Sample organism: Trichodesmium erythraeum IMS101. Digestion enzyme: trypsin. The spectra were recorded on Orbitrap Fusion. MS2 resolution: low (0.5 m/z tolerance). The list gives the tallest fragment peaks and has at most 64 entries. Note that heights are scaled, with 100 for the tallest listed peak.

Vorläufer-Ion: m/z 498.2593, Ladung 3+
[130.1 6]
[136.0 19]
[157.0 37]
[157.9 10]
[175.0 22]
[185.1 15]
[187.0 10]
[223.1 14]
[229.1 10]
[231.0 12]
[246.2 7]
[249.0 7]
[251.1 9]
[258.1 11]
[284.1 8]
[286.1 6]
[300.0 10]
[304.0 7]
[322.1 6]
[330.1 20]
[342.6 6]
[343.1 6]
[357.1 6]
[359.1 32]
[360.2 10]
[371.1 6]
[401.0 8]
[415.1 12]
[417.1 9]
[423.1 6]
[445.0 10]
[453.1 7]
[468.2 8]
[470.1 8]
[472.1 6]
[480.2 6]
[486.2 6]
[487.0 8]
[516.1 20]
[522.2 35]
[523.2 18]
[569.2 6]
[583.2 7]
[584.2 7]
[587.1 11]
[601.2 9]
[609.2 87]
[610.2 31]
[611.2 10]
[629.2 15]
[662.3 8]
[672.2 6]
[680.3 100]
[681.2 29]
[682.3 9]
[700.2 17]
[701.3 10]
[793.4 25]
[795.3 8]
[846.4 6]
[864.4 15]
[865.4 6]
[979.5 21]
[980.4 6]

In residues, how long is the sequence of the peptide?
Its length is 14 residues.

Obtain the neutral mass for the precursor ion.
1491.756 Da [(m/z − 1.00728) × 3].

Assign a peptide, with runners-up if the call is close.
{"AIDDVDAIASYIAR": "confident"}

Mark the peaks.
680.3 = y6, 609.2 = y5, 157.0 = a2 or y1-H2O, 522.2 = y4, 359.1 = y3, 610.2 = y5 isotope, 681.2 = y6 isotope, 793.4 = y7, 175.0 = y1, 979.5 = y9, 136.0 = immonium Y, 700.2 = b7, 629.2 = b6, 185.1 = b2, 864.4 = y8, 415.1 = b4, 360.2 = y3 isotope, 229.1 = y2-NH3, 300.0 = b3, 601.2 = a6, 662.3 = y6-H2O, 795.3 = b8-H2O, 246.2 = y2, 980.4 = y9 isotope, 846.4 = y8-H2O, 865.4 = y8 isotope

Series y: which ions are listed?
y1, y2, y3, y4, y5, y6, y7, y8 and y9.

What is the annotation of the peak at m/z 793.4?
Peak m/z 793.4 -> y7: the last 7 residues (IASYIAR), charge 1+.